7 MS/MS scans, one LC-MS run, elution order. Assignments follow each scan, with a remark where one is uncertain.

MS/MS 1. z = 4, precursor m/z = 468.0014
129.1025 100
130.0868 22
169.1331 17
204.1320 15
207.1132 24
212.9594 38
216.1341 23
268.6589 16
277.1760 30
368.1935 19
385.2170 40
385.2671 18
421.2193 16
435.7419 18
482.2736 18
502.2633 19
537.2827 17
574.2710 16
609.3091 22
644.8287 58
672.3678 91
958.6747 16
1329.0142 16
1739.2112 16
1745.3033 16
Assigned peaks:
672.3678  y6
537.2827  y10²⁺
609.3091  y12²⁺
644.8287  y13²⁺
385.2170  b3
482.2736  b4
435.7419  y8-NH3²⁺
368.1935  b3-NH3
216.1341  internal SK
Putative peptide: KQQPVAGSADSKPVDVSR [0.90]
Formula: C78H133N25O28; Precursor mass error: +0.7 ppm; Explained intensity: 44%; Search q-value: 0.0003; From protein: Aminoacyl tRNA synthetase complex interacting multifunctional protein 1 (AIMP1, Q3ZBX5); Location: 147-164; Observed mass: 1867.976 Da

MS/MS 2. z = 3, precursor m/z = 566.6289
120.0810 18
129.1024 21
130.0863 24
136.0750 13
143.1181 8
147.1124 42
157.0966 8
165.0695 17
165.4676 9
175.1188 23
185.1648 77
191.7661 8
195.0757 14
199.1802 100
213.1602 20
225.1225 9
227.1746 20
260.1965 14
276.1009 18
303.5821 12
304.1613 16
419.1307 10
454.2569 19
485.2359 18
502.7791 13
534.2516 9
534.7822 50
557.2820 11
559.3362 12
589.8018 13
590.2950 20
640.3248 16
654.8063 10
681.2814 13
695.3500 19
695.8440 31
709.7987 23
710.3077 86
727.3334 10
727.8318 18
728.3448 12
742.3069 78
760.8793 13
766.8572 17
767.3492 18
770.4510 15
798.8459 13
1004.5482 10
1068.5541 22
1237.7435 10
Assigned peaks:
147.1124  y1
260.1965  y2
559.3362  y5
1068.5541  y9
534.7822  y9²⁺
227.1746  b2
129.1024  y1-H2O
130.0863  y1-NH3
1004.5482  y9-CH4SO
502.7791  y9-CH4SO²⁺
589.8018  y10-H2O²⁺
590.2950  y10-NH3²⁺
727.8318  y12-NH3²⁺
485.2359  b4-NH3
199.1802  a2
Putative peptide: LLQM(+15.99)QPM(+15.99)QHGEIIK [0.90]
Formula: C73H124N20O22S2; Precursor mass error: +0.5 ppm; Explained intensity: 36%; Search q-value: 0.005; From protein: AP-3 complex subunit beta-1 (AP3B1, Q32PG1); Location: 468-481; Observed mass: 1696.865 Da

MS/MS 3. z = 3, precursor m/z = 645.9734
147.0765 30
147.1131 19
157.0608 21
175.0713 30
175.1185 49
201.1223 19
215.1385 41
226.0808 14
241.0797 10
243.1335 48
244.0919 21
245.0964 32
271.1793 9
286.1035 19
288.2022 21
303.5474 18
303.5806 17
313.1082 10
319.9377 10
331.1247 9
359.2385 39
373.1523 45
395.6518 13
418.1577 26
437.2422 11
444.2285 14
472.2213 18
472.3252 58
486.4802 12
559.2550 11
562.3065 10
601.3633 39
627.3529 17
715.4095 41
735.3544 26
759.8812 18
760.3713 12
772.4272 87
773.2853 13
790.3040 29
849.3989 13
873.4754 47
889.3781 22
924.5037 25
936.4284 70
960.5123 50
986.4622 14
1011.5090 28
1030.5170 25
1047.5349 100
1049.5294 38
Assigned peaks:
175.1185  y1
288.2022  y2
359.2385  y3
472.3252  y4
601.3633  y5
715.4095  y6
772.4272  y7
873.4754  y8
437.2422  y8²⁺
960.5123  y9
1047.5349  y10
759.8812  y14²⁺
175.0713  b2
418.1577  b4
790.3040  b7
889.3781  b8
271.1793  y2-NH3
1030.5170  y10-NH3
157.0608  b2-H2O
286.1035  b3-H2O
773.2853  b7-NH3
147.0765  a2
215.1385  internal EL-CO
226.0808  internal EN-H2O
243.1335  internal EL
244.0919  internal EN
245.0964  internal PM(+15.99)
331.1247  internal SEN
373.1523  internal PM(+15.99)Q
472.2213  internal PM(+15.99)QV
559.2550  internal PM(+15.99)QVS
Putative peptide: SSENPM(+15.99)QVSSTGNELAIR [0.99]
Formula: C77H130N24O32S; Precursor mass error: -1.0 ppm; Explained intensity: 72%; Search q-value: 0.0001; From protein: Cubilin (CUBN, F1MKV7); Location: 1467-1484; Observed mass: 1934.898 Da

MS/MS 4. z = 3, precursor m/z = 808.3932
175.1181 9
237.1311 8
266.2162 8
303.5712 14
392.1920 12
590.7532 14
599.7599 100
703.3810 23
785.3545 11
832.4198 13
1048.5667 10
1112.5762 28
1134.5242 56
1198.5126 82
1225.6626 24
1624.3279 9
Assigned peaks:
175.1181  y1
1198.5126  y10
599.7599  y10²⁺
703.3810  b7
1112.5762  b12
1225.6626  b13
590.7532  y10-H2O²⁺
Putative peptide: KTAVGVM(+15.99)PPGSAIPGTNM(+15.99)YNTER [0.60]; or none of these [0.40]
Observed mass: 2422.158 Da

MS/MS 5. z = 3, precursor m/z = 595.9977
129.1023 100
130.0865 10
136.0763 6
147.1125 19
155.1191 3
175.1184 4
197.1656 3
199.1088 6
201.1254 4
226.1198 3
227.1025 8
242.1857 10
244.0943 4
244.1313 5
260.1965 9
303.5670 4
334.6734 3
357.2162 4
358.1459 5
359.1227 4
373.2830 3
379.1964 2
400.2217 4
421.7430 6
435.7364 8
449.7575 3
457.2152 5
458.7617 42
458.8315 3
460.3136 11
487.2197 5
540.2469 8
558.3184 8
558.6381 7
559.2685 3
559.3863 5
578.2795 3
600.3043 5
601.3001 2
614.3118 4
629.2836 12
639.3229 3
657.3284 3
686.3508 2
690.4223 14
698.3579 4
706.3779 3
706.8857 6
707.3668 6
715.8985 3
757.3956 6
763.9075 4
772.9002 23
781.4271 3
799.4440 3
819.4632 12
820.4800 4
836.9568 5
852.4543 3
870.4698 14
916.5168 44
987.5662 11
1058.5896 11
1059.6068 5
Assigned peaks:
147.1125  y1
260.1965  y2
373.2830  y3
460.3136  y4
559.3863  y5
690.4223  y6
819.4632  y7
916.5168  y8
458.7617  y8²⁺
987.5662  y9
1058.5896  y10
772.9002  y14²⁺
836.9568  y15²⁺
242.1857  b2
357.2162  b3
600.3043  b5
799.4440  b7
400.2217  b7²⁺
870.4698  b8
435.7364  b8²⁺
614.3118  b11²⁺
707.3668  b13²⁺
763.9075  b14²⁺
129.1023  y1-H2O
130.0865  y1-NH3
449.7575  y8-H2O²⁺
706.3779  y13-H2O²⁺
706.8857  y13-NH3²⁺
781.4271  b7-H2O
852.4543  b8-H2O
698.3579  b13-H2O²⁺
199.1088  internal PE-CO
201.1254  internal SL
227.1025  internal PE
244.0943  internal DQ
244.1313  internal KD
358.1459  internal PEM
359.1227  internal DQD
457.2152  internal PEMV
657.3284  internal PEMVSL
Putative peptide: LKDQDKAAPEMVSLLK [0.99]
Formula: C78H136N20O25S; Precursor mass error: +0.4 ppm; Explained intensity: 81%; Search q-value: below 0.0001; From protein: Glutaryl-CoA dehydrogenase, mitochondrial (GCDH, Q2KHZ9); Location: 356-371; Observed mass: 1784.971 Da

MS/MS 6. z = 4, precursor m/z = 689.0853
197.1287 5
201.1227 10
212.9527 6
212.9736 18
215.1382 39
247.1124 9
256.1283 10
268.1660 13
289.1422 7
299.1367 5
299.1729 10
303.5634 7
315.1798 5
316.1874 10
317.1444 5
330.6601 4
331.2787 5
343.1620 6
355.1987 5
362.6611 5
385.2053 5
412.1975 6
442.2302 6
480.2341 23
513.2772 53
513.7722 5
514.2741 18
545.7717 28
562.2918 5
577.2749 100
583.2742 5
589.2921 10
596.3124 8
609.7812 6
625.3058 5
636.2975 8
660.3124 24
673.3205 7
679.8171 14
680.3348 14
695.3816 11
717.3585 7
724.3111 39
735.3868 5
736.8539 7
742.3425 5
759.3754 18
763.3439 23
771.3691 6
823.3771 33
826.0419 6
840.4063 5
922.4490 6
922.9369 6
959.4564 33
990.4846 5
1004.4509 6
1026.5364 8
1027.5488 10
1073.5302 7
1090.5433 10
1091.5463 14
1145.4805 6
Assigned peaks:
577.2749  y5
289.1422  y5²⁺
724.3111  y6
362.6611  y6²⁺
823.3771  y7
412.1975  y7²⁺
922.4490  y8
1090.5433  y10
545.7717  y10²⁺
589.2921  y11²⁺
215.1382  b2
316.1874  b3
717.3585  b6
609.7812  b10²⁺
315.1798  y3-CH4SO
513.2772  y5-CH4SO
660.3124  y6-CH4SO
330.6601  y6-CH4SO²⁺
1026.5364  y10-CH4SO
1073.5302  y10-NH3
513.7722  y10-CH4SO²⁺
680.3348  y13-H2O²⁺
759.3754  y15-H2O²⁺
197.1287  b2-H2O
385.2053  b4-H2O
636.2975  b11-H2O²⁺
679.8171  b12-H2O²⁺
736.8539  b13-NH3²⁺
201.1227  internal SL
247.1124  internal VM(+15.99)
256.1283  internal SPA
268.1660  internal PAV
299.1367  internal TSQ-H2O
317.1444  internal TSQ
343.1620  internal SSPA
355.1987  internal SPAV
Putative peptide: TITSQWKEEDASLSSPAVVM(+15.99)PTM(+15.99)GR [0.90]
Formula: C116H189N31O42S2; Precursor mass error: +2.7 ppm; Explained intensity: 67%; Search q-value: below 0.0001; From protein: Methylmalonate-semialdehyde/malonate-semialdehyde dehydrogenase [acylating], mitochondrial (ALDH6A1, Q07536); Location: 513-537; Observed mass: 2752.312 Da

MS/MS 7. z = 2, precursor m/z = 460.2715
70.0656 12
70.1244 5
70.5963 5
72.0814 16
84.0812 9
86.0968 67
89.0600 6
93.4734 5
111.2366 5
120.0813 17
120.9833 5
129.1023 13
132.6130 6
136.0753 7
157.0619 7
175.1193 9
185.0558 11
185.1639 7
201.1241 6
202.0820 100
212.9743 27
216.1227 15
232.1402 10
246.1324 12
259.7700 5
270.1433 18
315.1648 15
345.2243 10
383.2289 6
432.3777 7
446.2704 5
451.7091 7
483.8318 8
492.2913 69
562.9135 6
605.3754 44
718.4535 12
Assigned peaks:
175.1193  y1
605.3754  y5
718.4535  y6
202.0820  b2
315.1648  b3
185.0558  b2-NH3
72.0814  imm(V)
86.0968  imm(L/I)
120.0813  imm(F)
Putative peptide: SNLVFLAR [0.80]; or none of these [0.20]
Observed mass: 918.528 Da

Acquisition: Taxonomy: Bos taurus. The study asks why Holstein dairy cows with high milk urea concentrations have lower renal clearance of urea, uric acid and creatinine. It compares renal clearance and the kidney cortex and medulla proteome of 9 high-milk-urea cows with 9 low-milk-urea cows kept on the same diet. The sample: strain: German Holstein; material: kidney cortex and medulla; medium: total mixed ration, 15% crude protein. The peptides come from proteins digested with trypsin. Acquisition instrument: Q Exactive HF.